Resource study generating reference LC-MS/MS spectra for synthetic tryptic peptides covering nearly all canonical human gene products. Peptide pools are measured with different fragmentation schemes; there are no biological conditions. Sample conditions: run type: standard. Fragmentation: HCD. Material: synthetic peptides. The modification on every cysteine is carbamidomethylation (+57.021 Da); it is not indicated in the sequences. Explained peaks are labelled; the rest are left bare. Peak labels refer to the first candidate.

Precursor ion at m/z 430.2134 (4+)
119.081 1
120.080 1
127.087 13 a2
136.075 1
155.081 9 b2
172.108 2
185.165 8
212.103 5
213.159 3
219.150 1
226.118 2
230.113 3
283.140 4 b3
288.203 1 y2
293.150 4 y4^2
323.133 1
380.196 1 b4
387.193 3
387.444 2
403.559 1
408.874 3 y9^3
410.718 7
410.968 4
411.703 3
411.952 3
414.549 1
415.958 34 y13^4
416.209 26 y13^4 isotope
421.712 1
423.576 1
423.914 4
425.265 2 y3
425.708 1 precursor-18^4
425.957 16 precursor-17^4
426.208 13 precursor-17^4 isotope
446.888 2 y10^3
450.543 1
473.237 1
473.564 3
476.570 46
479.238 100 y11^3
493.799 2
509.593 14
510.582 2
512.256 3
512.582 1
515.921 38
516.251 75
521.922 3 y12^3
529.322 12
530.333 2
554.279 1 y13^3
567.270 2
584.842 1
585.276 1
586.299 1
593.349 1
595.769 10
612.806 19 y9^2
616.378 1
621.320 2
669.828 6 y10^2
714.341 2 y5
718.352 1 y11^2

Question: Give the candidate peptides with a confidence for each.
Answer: GPQPNPRAWECHLR, probability 99%